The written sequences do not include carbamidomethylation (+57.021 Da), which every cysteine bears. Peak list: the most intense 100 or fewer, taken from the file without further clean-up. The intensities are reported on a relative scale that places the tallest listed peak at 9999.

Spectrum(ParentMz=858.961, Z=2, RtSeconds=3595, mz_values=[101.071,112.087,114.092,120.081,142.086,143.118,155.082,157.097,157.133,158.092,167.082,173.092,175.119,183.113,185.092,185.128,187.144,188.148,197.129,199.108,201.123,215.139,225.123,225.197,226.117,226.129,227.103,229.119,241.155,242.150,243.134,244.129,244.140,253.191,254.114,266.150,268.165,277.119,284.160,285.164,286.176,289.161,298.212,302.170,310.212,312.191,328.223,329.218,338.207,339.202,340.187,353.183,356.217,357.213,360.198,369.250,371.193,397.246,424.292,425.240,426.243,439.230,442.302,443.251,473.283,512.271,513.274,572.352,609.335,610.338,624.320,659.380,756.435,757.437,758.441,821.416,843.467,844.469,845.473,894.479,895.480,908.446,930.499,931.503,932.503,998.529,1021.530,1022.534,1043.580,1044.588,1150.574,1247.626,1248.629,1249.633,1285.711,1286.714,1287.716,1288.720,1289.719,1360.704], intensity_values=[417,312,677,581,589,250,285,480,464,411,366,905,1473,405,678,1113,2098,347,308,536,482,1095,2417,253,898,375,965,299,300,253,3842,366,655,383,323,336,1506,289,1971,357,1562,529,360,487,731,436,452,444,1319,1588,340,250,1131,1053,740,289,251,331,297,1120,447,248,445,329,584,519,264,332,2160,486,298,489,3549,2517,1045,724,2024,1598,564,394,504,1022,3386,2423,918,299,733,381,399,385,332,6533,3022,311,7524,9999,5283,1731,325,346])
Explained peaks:
175.12: y_1 +R
439.23: y_3 +TY
609.34: y_5 +GL
821.42: y_7 +PD
908.45: y_8 +S
1021.53: y_9 +I
1150.57: y_10 +E
1247.63: y_11 +P
624.32: y_11^2
1360.70: y_12 +L
185.13: b_2 +LA
286.18: b_3 +T
357.21: b_4 +A
158.09: y_1-NH3
268.17: b_3-H2O
339.20: b_4-H2O
157.13: a_2
329.22: a_4
226.12: internal-ATA-H2O
244.13: internal-ATA
340.19: internal-LPE
112.09: imm R-NH3
610.34: y_5 isotope
1022.53: y_9 isotope
1248.63: y_11 isotope
1249.63: y_11 2nd isotope
Proposed peptides: {"LATALPEISPDGLTYR": "very strong, 99%"}
Mods: none | Chemical formula: C77H125N19O25 | Intensity explained: 26% | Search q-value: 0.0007 | Organism: Synechococcus elongatus | Order not shown by the fragments: L1-A2, P10-D11, G12-L13, T14-Y15

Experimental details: The biological source of the sample is Synechococcus elongatus PCC 7942 = FACHB-805. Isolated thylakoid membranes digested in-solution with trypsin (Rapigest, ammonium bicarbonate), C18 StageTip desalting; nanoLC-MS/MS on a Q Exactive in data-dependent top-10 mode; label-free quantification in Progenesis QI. Recorded for this sample: strain: PCC 7942; material: isolated thylakoid membranes; genotype: wild type; medium: BG11; treatment: growth light (40 µmol photons m-2 s-1); time: 14 days. Enzyme: trypsin. What were the spectra measured on? Q Exactive.